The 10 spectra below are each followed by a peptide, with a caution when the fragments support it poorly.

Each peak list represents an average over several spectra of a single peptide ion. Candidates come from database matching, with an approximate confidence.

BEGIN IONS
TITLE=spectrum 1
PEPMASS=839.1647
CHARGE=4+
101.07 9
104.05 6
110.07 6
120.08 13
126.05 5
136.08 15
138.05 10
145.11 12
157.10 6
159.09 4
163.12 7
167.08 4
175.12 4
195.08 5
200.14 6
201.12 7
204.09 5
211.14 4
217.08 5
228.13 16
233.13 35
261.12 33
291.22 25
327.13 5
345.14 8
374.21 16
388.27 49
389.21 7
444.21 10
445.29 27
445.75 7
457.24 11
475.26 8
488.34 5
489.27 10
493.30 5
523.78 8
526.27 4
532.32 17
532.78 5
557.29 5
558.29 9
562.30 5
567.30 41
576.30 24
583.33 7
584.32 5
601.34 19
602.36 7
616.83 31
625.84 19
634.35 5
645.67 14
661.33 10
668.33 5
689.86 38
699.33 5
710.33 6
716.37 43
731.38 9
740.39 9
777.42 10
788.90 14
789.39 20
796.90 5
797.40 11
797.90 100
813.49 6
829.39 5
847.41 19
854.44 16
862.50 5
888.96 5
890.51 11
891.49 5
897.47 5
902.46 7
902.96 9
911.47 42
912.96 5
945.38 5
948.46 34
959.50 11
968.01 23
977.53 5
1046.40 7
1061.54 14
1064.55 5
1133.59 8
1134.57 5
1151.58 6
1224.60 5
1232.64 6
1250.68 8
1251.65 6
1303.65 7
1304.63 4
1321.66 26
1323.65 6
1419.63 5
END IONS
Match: (+144.10)-AK(+144.10)C(+57.02)ELSSSVQTDINLPYLTM(+15.99)DAS(+79.97)GPK(+144.10)
Certainty: 65%
Other contenders: (+144.10)-AK(+144.10)C(+57.02)ELSSSVQTDINLPYLT(+79.97)M(+15.99)DASGPK(+144.10) (35%)
The peaks do not settle the modification site.
Protein: Stress-70 protein, mitochondrial (Hspa9, P38647)
What each peak is (best match): 101.07 = Imm-Q, 104.05 = Imm-M, 136.08 = Imm-Y, 145.11 = tag ion, 200.14 = int. VQ-CO, 201.12 = int. LS, 211.14 = int. LP, 217.08 = int. TD, 228.13 = int. VQ, 233.13 = int. PY-CO, 261.12 = int. PY, 291.22 = y(1), 327.13 = int. QTD-H2O, 345.14 = int. QTD, 374.21 = int. LPY, 388.27 = y(2), 389.21 = b(4)^2, 444.21 = int. VQTD, 445.29 = y(3), 445.75 = b(5)^2, 475.26 = int. PYLT, 488.34 = b(2), 489.27 = b(6)^2, 523.78 = b(7)-H2O^2, 532.78 = b(7)^2, 567.30 = b(8)-H2O^2, 576.30 = b(8)^2, 616.83 = b(9)-H2O^2, 625.84 = b(9)^2, 661.33 = y(11)-H3PO4^2, 689.86 = b(10)^2, 710.33 = y(11)^2, 731.38 = b(11)-H2O^2, 740.39 = b(11)^2, 777.42 = b(4), 788.90 = b(12)-H2O^2, 789.39 = b(12)-NH3^2, 797.90 = b(12)^2, 847.41 = y(7)-H3PO4, 854.44 = b(13)^2, 862.50 = a(5), 888.96 = y(15)-H3PO4^2, 890.51 = b(5), 902.46 = b(14)-H2O^2, 902.96 = b(14)-NH3^2, 911.47 = b(14)^2, 945.38 = y(7), 948.46 = y(8)-H3PO4, 968.01 = b(15)^2, 977.53 = b(6), 1061.54 = y(9)-H3PO4, 1064.55 = b(7), 1133.59 = b(8)-H2O, 1134.57 = b(8)-NH3, 1151.58 = b(8), 1224.60 = y(10)-H3PO4, 1232.64 = b(9)-H2O, 1250.68 = b(9), 1304.63 = y(23)-H3PO4^2, 1321.66 = y(11)-H3PO4, 1419.63 = y(11)

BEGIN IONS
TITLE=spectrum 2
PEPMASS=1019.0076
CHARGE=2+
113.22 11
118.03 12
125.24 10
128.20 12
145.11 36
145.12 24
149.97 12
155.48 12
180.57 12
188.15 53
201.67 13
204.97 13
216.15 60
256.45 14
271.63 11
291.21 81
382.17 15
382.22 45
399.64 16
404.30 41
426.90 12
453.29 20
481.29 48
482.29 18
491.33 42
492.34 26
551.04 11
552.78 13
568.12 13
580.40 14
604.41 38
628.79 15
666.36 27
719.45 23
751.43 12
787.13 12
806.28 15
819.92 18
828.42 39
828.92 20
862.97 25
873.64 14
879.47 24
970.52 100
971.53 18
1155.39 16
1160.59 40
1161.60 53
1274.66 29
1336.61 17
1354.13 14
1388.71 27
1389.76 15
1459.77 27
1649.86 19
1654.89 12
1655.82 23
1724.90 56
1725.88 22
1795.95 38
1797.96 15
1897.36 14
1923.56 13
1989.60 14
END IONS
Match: (+144.10)-APS(+79.97)VANIGSHC(+57.02)DLSLK(+144.10)
Certainty: 99%
Protein: Filamin-A (Flna, Q8BTM8)
What each peak is: 145.11 = tag ion, 188.15 = a(1), 216.15 = b(1), 291.21 = y(1), 382.22 = b(3)-H3PO4, 404.30 = y(2), 481.29 = b(4)-H3PO4, 482.29 = b(4)-H3PO4 isotope, 491.33 = y(3), 492.34 = y(3) isotope, 604.41 = y(4), 666.36 = b(6)-H3PO4, 719.45 = y(5), 879.47 = y(6), 1160.59 = y(9), 1161.60 = y(9) isotope

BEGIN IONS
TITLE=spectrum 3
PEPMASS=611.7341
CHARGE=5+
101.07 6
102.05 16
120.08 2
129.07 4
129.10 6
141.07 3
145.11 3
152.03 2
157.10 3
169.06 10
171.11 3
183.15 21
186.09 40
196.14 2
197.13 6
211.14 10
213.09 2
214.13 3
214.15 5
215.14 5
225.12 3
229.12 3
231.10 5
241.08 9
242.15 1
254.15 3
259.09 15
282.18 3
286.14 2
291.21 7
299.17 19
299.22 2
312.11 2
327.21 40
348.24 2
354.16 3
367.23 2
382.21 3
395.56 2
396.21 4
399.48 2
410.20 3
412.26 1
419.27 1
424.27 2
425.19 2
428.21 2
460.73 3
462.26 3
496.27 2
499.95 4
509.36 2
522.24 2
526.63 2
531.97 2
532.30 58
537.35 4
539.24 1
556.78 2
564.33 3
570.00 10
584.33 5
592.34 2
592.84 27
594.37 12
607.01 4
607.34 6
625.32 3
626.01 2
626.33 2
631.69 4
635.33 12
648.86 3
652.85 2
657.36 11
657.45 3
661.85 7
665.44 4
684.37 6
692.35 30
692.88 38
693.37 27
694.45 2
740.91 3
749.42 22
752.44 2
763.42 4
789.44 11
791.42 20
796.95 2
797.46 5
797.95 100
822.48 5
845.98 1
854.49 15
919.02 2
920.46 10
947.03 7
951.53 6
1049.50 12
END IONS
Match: (+144.10)-S(+79.97)LPLGVEELGQLPLAEGPC(+57.02)GRPLRK(+144.10)
Certainty: 99%
Protein: Regulator of G-protein signaling 14 (Rgs14, P97492)
What each peak is: 101.07 = Imm-Q, 102.05 = Imm-E, 129.10 = int. GV-CO, 145.11 = tag ion, 157.10 = int. GV, 171.11 = int. LG, 183.15 = int. LP-CO, 186.09 = int. GQ, 211.14 = int. LP, 214.13 = int. GR, 214.15 = int. QL-CO, 229.12 = int. VE, 231.10 = int. EE-CO, 241.08 = int. EE-H2O, 242.15 = int. QL, 259.09 = int. EE, 282.18 = int. PLA, 286.14 = int. GVE, 291.21 = y(1), 299.17 = int. LGQ, 312.11 = b(1), 327.21 = b(2)-H3PO4, 367.23 = int. PLGV, 395.56 = y(9)^3, 412.26 = int. LGQL, 424.27 = b(3)-H3PO4, 425.19 = b(2), 428.21 = int. ELGQ, 462.26 = y(11)^3, 496.27 = int. PLGVE, 499.95 = y(12)^3, 522.24 = b(3), 532.30 = y(13)^3, 537.35 = b(4)-H3PO4, 564.33 = y(8)^2, 570.00 = y(14)^3, 584.33 = y(9)-NH3^2, 592.84 = y(9)^2, 594.37 = b(5)-H3PO4, 607.34 = a(4), 625.32 = int. PLGVEE, 631.69 = y(16)^3, 635.33 = b(4), 648.86 = y(10)-NH3^2, 657.36 = y(10)^2, 657.45 = y(4), 684.37 = y(11)-NH3^2, 692.35 = b(5), 692.88 = y(11)^2, 740.91 = y(12)-NH3^2, 749.42 = y(12)^2, 763.42 = a(6), 789.44 = y(13)-NH3^2, 791.42 = b(6), 797.95 = y(13)^2, 822.48 = b(7)-H3PO4, 845.98 = y(14)-NH3^2, 854.49 = y(14)^2, 920.46 = b(7), 947.03 = y(16)^2, 951.53 = b(8)-H3PO4, 1049.50 = b(8)

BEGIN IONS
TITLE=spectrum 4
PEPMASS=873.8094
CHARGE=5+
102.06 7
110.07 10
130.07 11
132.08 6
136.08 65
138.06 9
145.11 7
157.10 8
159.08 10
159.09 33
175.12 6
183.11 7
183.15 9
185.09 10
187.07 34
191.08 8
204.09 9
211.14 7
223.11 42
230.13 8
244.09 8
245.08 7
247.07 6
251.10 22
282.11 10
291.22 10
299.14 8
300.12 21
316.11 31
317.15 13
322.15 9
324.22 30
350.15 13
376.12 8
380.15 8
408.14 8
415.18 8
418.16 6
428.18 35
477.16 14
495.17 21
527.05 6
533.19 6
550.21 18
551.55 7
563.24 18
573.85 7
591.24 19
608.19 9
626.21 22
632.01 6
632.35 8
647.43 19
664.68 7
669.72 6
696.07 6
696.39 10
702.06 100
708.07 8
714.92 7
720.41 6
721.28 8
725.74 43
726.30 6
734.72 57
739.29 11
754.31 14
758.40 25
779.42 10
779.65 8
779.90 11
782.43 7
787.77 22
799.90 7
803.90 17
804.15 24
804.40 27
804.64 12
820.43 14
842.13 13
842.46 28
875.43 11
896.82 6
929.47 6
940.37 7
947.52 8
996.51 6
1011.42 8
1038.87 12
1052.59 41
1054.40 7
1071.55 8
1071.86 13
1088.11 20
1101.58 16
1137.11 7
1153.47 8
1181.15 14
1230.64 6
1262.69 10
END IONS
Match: (+144.10)-EDM(+15.99)IGEEVPPDQY(+79.97)YWAPLAQHERGS(+79.97)LASLDSLRK(+144.10)
Certainty: 50%
Other contenders: (+144.10)-EDM(+15.99)IGEEVPPDQY(+79.97)YWAPLAQHERGSLAS(+79.97)LDSLRK(+144.10) (20%); (+144.10)-EDM(+15.99)IGEEVPPDQYY(+79.97)WAPLAQHERGS(+79.97)LASLDSLRK(+144.10) (15%); (+144.10)-EDM(+15.99)IGEEVPPDQYY(+79.97)WAPLAQHERGSLAS(+79.97)LDSLRK(+144.10) (5%)
The peaks do not settle the modification site.
Protein: Catenin delta-1 (Ctnnd1, P30999)
What each peak is (best match): 102.06 = Imm-E, 110.07 = Imm-H, 136.08 = Imm-Y, 145.11 = tag ion, 159.09 = Imm-W, 291.22 = y(1), 316.11 = int. GEE, 324.22 = y(4)^2, 415.18 = int. GEEV, 573.85 = y(9)^2, 647.43 = y(4), 664.68 = y(16)^3, 714.92 = y(12)-H3PO4^2, 734.72 = y(18)^3, 758.40 = y(19)^3, 820.43 = y(20)^3, 947.52 = y(16)-H3PO4^2, 996.51 = y(16)^2, 1052.59 = y(18)-H3PO4^2, 1088.11 = y(19)-H3PO4^2, 1101.58 = y(18)^2, 1137.11 = y(19)^2, 1181.15 = y(20)-H3PO4^2, 1262.69 = y(21)-H3PO4^2

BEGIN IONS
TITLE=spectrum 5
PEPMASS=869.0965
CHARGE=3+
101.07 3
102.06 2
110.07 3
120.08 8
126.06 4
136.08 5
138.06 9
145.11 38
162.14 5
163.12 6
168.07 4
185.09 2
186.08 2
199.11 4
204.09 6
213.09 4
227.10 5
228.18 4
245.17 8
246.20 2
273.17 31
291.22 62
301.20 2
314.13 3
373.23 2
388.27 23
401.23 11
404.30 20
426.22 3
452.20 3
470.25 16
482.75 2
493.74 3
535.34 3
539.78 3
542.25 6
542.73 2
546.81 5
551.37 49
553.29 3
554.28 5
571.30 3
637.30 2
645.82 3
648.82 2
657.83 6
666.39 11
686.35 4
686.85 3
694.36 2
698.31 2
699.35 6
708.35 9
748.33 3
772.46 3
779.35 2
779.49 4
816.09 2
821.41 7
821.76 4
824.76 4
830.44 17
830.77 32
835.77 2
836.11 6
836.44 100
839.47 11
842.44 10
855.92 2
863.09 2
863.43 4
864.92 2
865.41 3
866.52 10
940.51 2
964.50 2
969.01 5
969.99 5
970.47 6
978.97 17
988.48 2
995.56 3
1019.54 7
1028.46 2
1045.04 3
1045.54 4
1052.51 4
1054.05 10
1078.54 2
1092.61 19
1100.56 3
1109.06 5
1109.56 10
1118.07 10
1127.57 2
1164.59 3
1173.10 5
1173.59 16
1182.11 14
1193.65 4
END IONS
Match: (+144.10)-QQS(+79.97)TGSDRLSQTPESLDFLK(+144.10)
Certainty: 95%
Protein: Unconventional myosin-Ie (Myo1e, E9Q634)
What each peak is: 101.07 = Imm-Q, 102.06 = Imm-E, 120.08 = Imm-F, 145.11 = tag ion, 199.11 = int. TP, 227.10 = int. PE, 245.17 = a(1), 273.17 = b(1), 291.22 = y(1), 314.13 = int. PES, 373.23 = a(2), 401.23 = b(2), 404.30 = y(2), 470.25 = b(3)-H3PO4, 493.74 = b(8)-H3PO4^2, 542.25 = int. PESLD, 542.73 = b(8)^2, 546.81 = y(8)^2, 551.37 = y(3), 571.30 = b(4)-H3PO4, 657.83 = b(11)-H3PO4^2, 666.39 = y(4), 698.31 = b(11)-NH3^2, 708.35 = b(12)-H3PO4^2, 748.33 = b(12)-H2O^2, 821.41 = b(14)-H3PO4^2, 836.44 = parent-H3PO4^3, 839.47 = y(13)^2, 863.09 = parent-H2O^3, 863.43 = parent-NH3^3, 864.92 = b(15)-H3PO4^2, 865.41 = b(15)-H3PO4^2 isotope, 866.52 = y(6), 940.51 = y(15)^2, 969.01 = y(16)^2, 978.97 = b(17)-H3PO4^2, 995.56 = y(7), 1019.54 = y(17)^2, 1052.51 = b(18)-H3PO4^2, 1054.05 = y(18)-H3PO4^2, 1092.61 = y(8), 1109.06 = b(19)-H3PO4^2, 1109.56 = b(19)-H3PO4^2 isotope, 1118.07 = y(19)-H3PO4^2, 1193.65 = y(9)

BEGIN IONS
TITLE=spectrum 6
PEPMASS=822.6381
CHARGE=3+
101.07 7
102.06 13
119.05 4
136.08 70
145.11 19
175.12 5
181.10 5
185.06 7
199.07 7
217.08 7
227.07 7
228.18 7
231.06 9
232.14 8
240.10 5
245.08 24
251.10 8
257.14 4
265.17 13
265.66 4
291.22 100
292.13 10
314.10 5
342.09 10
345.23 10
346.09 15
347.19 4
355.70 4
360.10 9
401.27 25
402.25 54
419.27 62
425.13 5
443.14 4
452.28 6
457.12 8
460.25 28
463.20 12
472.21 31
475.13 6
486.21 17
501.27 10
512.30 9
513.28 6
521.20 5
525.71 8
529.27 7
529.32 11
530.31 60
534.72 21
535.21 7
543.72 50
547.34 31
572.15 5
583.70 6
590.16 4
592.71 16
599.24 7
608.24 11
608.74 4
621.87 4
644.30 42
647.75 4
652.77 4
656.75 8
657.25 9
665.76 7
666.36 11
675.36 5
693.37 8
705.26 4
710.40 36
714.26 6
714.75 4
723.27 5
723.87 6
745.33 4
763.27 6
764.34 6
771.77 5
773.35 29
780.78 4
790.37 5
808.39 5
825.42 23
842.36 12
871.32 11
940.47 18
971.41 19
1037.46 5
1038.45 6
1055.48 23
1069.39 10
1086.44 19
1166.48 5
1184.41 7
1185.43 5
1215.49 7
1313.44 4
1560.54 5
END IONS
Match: (+144.10)-SLDS(+79.97)DES(+79.97)EDEDDDYQQK(+144.10)
Certainty: 99%
Protein: 28 kDa heat- and acid-stable phosphoprotein (Pdap1, Q3UHX2)
What each peak is: 101.07 = Imm-Q, 102.06 = Imm-E, 136.08 = Imm-Y, 145.11 = tag ion, 217.08 = int. DE-CO, 227.07 = int. DE-H2O, 231.06 = int. DD, 232.14 = b(1), 245.08 = int. DE, 265.66 = y(3)-NH3^2, 291.22 = y(1), 292.13 = int. YQ, 342.09 = int. DED-H2O, 345.23 = b(2), 346.09 = int. DDD, 347.19 = y(4)-NH3^2, 355.70 = y(4)^2, 360.10 = int. DED, 401.27 = y(2)-H2O, 402.25 = y(2)-NH3, 419.27 = y(2), 460.25 = b(3), 475.13 = int. DEDD, 529.32 = y(3)-H2O, 530.31 = y(3)-NH3, 547.34 = y(3), 644.30 = b(5)-H3PO4, 693.37 = y(4)-NH3, 710.40 = y(4), 773.35 = b(6)-H3PO4, 808.39 = y(5)-NH3, 825.42 = y(5), 871.32 = b(6), 1037.46 = y(7)-H2O, 1038.45 = y(7)-NH3, 1055.48 = y(7), 1069.39 = b(8)-H3PO4, 1184.41 = b(9)-H3PO4, 1185.43 = b(9)-H3PO4 isotope

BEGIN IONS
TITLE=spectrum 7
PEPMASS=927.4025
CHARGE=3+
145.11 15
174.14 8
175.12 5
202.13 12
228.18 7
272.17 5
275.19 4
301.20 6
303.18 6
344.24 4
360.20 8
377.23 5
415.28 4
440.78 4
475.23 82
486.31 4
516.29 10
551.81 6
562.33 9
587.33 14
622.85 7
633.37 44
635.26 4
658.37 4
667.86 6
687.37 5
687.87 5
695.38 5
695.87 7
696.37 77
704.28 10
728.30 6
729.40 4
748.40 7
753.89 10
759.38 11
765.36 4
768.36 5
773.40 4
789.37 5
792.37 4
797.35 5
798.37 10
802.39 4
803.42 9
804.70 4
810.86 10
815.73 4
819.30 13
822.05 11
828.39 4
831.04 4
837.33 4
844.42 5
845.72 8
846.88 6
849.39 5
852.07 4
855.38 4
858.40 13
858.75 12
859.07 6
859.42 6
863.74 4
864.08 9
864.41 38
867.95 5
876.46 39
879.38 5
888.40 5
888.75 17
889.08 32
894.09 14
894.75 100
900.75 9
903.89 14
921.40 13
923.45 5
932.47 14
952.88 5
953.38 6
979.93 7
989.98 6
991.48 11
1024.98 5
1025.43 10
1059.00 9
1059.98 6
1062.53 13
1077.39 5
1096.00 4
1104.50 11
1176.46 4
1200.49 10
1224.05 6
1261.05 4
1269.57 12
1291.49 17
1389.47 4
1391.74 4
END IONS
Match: (+144.10)-GTGDC(+57.02)S(+79.97)DEEVDGK(+144.10)ADGADAK(+144.10)AAE
Certainty: 99%
Protein: Myosin-9 (Myh9, Q8VDD5)
What each peak is: 145.11 = tag ion, 174.14 = a(1), 202.13 = b(1), 275.19 = a(2), 303.18 = b(2), 344.24 = int. K(+144.10)A, 360.20 = b(3), 415.28 = int. AK(+144.10)A, 475.23 = b(4), 486.31 = int. AK(+144.10)AA, 516.29 = int. DGK(+144.10)A, 562.33 = y(4), 633.37 = y(5), 635.26 = b(5), 667.86 = y(11)^2, 687.37 = y(12)-H2O^2, 687.87 = y(12)-H2O^2 isotope, 696.37 = y(12)^2, 704.28 = b(6)-H3PO4, 748.40 = y(6), 753.89 = y(13)^2, 803.42 = y(14)^2, 810.86 = b(13)-H3PO4^2, 819.30 = b(7)-H3PO4, 859.42 = y(8)-NH3, 867.95 = y(15)^2, 876.46 = y(8), 894.75 = parent-H3PO4^3, 903.89 = b(15)-H3PO4^2, 921.40 = parent-H2O^3, 923.45 = y(16)-H2O^2, 932.47 = y(16)^2, 952.88 = b(15)^2, 953.38 = b(15)^2 isotope, 989.98 = y(17)^2, 991.48 = y(9), 1025.43 = b(18)-H3PO4^2, 1062.53 = y(10), 1077.39 = b(9)-H3PO4, 1104.50 = y(19)-H3PO4^2, 1176.46 = b(10)-H3PO4, 1291.49 = b(11)-H3PO4, 1389.47 = b(11), 1391.74 = y(12)

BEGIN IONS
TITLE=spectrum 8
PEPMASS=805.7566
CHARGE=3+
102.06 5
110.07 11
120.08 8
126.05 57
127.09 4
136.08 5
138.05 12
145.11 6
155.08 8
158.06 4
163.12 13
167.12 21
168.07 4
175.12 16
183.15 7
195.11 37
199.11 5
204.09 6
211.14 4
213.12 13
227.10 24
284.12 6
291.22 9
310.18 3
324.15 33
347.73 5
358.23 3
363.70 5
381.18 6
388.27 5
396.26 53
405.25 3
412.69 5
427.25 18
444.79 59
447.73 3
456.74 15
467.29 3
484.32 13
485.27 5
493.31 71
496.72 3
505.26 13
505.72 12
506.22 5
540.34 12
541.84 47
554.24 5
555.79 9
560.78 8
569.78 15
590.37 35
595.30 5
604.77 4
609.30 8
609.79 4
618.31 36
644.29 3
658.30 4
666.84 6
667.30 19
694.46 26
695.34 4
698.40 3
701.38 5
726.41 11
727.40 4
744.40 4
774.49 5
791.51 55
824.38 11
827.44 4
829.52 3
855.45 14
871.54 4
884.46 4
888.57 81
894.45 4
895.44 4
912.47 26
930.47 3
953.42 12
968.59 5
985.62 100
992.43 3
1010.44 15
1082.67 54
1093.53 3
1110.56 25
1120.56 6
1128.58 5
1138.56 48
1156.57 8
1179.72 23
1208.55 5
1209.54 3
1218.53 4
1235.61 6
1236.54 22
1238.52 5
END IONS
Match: (+144.10)-RGS(+79.97)LGEEGPEPPPPPPLPLVR
Certainty: 99%
Protein: Nuclear factor of activated T-cells, cytoplasmic 4 (Nfatc4, Q8K120)
What each peak is: 102.06 = Imm-E, 127.09 = int. GP-CO, 145.11 = tag ion, 155.08 = int. GP, 167.12 = int. PP-CO, 175.12 = y(1), 183.15 = int. PL-CO, 195.11 = int. PP, 199.11 = int. PE-CO, 211.14 = int. PL, 227.10 = int. PE, 284.12 = int. EGP, 324.15 = int. PEP, 347.73 = y(6)^2, 358.23 = b(2), 363.70 = b(6)-H3PO4^2, 381.18 = int. GPEP, 396.26 = y(7)^2, 405.25 = int. PPPL, 412.69 = b(6)^2, 427.25 = b(3)-H3PO4, 444.79 = y(8)^2, 456.74 = b(8)-H3PO4^2, 467.29 = y(4)-NH3, 484.32 = y(4), 493.31 = y(9)^2, 496.72 = b(8)-H2O^2, 505.26 = b(9)-H3PO4^2, 540.34 = b(4)-H3PO4, 541.84 = y(10)^2, 569.78 = b(10)-H3PO4^2, 590.37 = y(11)^2, 618.31 = b(11)-H3PO4^2, 658.30 = b(11)-H2O^2, 666.84 = b(12)-H3PO4^2, 667.30 = b(11)^2, 694.46 = y(6), 695.34 = b(5), 726.41 = b(6)-H3PO4, 791.51 = y(7), 824.38 = b(6), 855.45 = b(7)-H3PO4, 871.54 = y(8)-NH3, 888.57 = y(8), 912.47 = b(8)-H3PO4, 953.42 = b(7), 968.59 = y(9)-NH3, 985.62 = y(9), 992.43 = b(8)-H2O, 1010.44 = b(8), 1082.67 = y(10), 1138.56 = b(10)-H3PO4, 1179.72 = y(11), 1208.55 = a(10), 1209.54 = a(10) isotope, 1218.53 = b(10)-H2O, 1235.61 = b(11)-H3PO4, 1236.54 = b(10)

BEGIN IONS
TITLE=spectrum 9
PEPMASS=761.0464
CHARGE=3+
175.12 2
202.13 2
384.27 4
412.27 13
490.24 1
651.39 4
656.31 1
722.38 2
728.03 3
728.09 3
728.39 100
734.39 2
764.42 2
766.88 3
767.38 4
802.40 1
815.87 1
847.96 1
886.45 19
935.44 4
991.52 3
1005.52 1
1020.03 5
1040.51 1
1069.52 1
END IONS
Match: (+144.10)-GPLPAAPPTAPERQPS(+79.97)WER
Certainty: 90%
Protein: Reticulon-4 (Rtn4, Q99P72)
What each peak is: 175.12 = y(1), 202.13 = b(1), 384.27 = a(3), 412.27 = b(3), 490.24 = y(3), 651.39 = b(6), 656.31 = y(5)-H3PO4, 728.39 = parent-H3PO4^3, 764.42 = b(14)^2, 766.88 = y(13)-H3PO4^2, 767.38 = y(13)-H3PO4^2 isotope, 802.40 = y(14)-H3PO4^2, 815.87 = y(13)^2, 886.45 = y(16)-H3PO4^2, 935.44 = y(16)^2, 991.52 = y(18)-H3PO4^2, 1040.51 = y(18)^2, 1069.52 = y(8)-H3PO4

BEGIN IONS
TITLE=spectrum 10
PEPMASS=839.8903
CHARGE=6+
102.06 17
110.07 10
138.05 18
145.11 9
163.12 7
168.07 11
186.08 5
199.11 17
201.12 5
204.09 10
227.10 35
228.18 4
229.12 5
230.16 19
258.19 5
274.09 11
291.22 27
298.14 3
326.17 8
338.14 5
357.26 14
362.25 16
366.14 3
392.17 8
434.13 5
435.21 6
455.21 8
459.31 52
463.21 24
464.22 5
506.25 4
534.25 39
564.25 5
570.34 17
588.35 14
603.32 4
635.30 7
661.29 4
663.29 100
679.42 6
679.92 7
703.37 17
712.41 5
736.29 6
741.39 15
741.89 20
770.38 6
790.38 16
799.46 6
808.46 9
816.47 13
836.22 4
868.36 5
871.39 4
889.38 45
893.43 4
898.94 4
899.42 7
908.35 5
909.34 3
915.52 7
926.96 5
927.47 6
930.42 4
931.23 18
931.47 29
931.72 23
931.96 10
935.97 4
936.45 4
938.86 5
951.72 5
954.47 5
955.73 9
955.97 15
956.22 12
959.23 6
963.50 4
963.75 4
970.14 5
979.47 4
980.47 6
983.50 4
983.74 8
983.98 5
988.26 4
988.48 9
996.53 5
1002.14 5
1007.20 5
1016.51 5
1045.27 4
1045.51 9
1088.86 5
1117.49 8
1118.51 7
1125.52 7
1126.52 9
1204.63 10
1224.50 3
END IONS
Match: (+144.10)-SC(+57.02)AAEPEVEPEAHEGDGDK(+144.10)K(+144.10)GSAEGS(+79.97)S(+79.97)DEEGK(+144.10)LVIDEPAK(+144.10)
Certainty: 35%
Other contenders: (+144.10)-SC(+57.02)AAEPEVEPEAHEGDGDK(+144.10)K(+144.10)GS(+79.97)AEGS(+79.97)SDEEGK(+144.10)LVIDEPAK(+144.10) (30%); (+144.10)-SC(+57.02)AAEPEVEPEAHEGDGDK(+144.10)K(+144.10)GS(+79.97)AEGSS(+79.97)DEEGK(+144.10)LVIDEPAK(+144.10) (25%)
The peaks do not settle the modification site.
Protein: Hepatoma-derived growth factor (Hdgf, P51859)
What each peak is (best match): 102.06 = Imm-E, 110.07 = Imm-H, 145.11 = tag ion, 199.11 = int. EP-CO, 201.12 = int. EV-CO, 227.10 = int. EP, 229.12 = int. EV, 230.16 = y(3)^2, 291.22 = y(1), 298.14 = int. AEP, 326.17 = int. PEV, 362.25 = y(2), 392.17 = b(2), 435.21 = a(3), 455.21 = int. EPEV, 459.31 = y(3), 463.21 = b(3), 464.22 = b(3) isotope, 506.25 = a(4), 534.25 = b(4), 564.25 = int. PEAHE, 570.34 = y(4)-H2O, 588.35 = y(4), 635.30 = a(5), 663.29 = b(5), 679.42 = y(10)^2, 679.92 = y(10)^2 isotope, 703.37 = y(5), 808.46 = y(12)^2, 816.47 = y(6), 889.38 = b(7), 915.52 = y(7), 983.98 = y(15)-H3PO4^2, 1117.49 = b(9)

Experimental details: The biological material was derived from Mus musculus. Ions fragmented via HCD.